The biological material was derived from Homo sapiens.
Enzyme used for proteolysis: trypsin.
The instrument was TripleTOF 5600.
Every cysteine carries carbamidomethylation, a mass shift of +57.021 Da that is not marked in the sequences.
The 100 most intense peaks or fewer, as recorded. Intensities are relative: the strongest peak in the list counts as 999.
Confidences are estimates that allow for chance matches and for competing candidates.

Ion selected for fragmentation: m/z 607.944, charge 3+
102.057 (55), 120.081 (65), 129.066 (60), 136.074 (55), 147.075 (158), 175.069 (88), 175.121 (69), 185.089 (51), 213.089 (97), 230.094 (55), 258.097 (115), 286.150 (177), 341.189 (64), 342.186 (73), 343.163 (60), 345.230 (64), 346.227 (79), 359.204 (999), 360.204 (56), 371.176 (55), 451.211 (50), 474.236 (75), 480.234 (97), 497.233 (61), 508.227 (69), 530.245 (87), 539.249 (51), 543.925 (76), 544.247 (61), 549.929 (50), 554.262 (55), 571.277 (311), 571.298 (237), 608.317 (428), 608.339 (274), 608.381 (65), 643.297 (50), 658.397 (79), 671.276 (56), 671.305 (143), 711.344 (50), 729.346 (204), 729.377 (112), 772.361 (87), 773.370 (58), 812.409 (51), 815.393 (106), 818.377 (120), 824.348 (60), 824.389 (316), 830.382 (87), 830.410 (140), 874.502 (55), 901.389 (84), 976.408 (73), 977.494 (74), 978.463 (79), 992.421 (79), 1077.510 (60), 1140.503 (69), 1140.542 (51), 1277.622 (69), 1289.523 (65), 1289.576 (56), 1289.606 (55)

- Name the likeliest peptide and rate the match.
  SSPCIHYFTGTPDPSR [secure]

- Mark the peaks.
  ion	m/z
immonium F	120.081
immonium Y	136.074
a2	147.075
b2	175.069
y1	175.121
int(PD)	213.089
y5^2+	286.150
y3-H2O	341.189
y3	359.204
y3 13C	360.204
int(PCI)	371.176
y4	474.236
y9-H2O^2+	480.234
y14^3+	549.929
y5-NH3	554.262
y5	571.277
y7-H2O	711.344
y7	729.346
y8-H2O	812.409
y14-H2O^2+	815.393
b15^2+	824.348
y14^2+	824.389
y8	830.410
b8	992.421
y10	1140.542